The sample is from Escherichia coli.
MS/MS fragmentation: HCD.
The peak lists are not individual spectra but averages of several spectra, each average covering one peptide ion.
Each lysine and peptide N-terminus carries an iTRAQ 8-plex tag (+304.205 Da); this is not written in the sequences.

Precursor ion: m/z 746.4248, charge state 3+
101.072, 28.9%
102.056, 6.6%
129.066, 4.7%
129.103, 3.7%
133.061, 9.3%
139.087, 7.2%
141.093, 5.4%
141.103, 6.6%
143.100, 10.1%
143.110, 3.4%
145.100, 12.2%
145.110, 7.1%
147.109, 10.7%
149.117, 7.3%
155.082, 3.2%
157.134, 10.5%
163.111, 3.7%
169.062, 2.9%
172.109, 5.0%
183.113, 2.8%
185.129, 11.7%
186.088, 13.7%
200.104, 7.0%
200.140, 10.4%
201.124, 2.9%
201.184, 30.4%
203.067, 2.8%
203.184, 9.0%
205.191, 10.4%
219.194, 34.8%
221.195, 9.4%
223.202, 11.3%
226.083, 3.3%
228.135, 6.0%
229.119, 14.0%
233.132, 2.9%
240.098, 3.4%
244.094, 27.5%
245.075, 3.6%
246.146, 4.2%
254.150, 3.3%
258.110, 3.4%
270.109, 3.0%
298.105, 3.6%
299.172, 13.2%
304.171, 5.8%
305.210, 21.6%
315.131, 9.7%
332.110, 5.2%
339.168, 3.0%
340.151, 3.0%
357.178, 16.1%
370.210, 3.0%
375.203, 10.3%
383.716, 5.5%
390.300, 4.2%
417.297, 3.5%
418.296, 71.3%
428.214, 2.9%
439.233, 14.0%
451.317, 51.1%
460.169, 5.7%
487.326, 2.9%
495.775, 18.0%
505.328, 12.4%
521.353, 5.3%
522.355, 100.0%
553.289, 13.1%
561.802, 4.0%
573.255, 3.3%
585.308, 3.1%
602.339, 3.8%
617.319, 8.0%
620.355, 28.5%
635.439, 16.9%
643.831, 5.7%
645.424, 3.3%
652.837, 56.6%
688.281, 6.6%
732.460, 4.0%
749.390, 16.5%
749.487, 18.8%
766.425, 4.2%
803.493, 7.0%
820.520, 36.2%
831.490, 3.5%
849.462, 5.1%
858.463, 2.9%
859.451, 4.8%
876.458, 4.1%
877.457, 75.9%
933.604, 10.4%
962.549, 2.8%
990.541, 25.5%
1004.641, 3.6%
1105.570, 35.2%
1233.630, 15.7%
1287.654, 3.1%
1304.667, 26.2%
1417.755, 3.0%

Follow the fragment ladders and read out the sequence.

Precursor record: m/z 746.4248 | charge 3+ | neutral mass 2236.253 Da.

From the C-terminus, the y series, with water plus one proton (19.018) as its origin:
y1 451.317: +432.299 = K(+304.21)
y2 522.355: +71.038 = A
y3 635.439: +113.084 = L/I
y4 749.487: +114.048 = N
y5 820.520: +71.033 = A
y6 933.604: +113.084 = L/I
y7 1004.641: +71.037 = A
Step from the last y ion to MH+: 1232.62 = an open gap

b series, N-terminal residue first, counted from a proton (1.007):
b1 418.296: +417.289 = L/I with the terminal +304.21
b2 505.328: +87.032 = S
b3 620.355: +115.027 = D
b4 749.390: +129.035 = E
b5 877.457: +128.067 = Q
b6 990.541: +113.084 = L/I
b7 1105.570: +115.029 = D
b8 1233.630: +128.060 = Q
b9 1304.667: +71.037 = A
b10 1417.755: +113.088 = L/I

ISDEQLDQAIANIAK is the matched peptide, and its calculated mass is 2236.252 Da. Telling L from I takes more than these masses.

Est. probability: 99%
Fragment ions:
y1 451.317
y2 522.355
y3 635.439
y4 749.487
y5 820.520
y6 933.604
y7 1004.641
b1 418.296
b2 505.328
b3 620.355
b4 749.390
b5 877.457
b6 990.541
b7 1105.570
b8 1233.630
b9 1304.667
b10 1417.755
y4-NH3 732.460
y5-NH3 803.493
y13-NH3²⁺ 858.463
b3-H2O 602.339
b5-H2O 859.451
a1 390.300
a5 849.462
a6 962.549
internal AI-CO 157.134
internal QA-CO 172.109
internal AI 185.129
internal AN 186.088
internal QA 200.104
internal NI-CO 200.140
internal LD-CO 201.124
internal SD 203.067
internal NI 228.135
internal LD 229.119
internal EQ-H2O 240.098
internal DQ 244.094
internal DE 245.075
internal EQ 258.110
internal IAN 299.172
internal DQA 315.131
internal SDE 332.110
internal QLD 357.178
internal AIAN 370.210
internal LDQA 428.214
internal SDEQ 460.169
imm Q 101.072
imm E 102.056
tag ion 305.210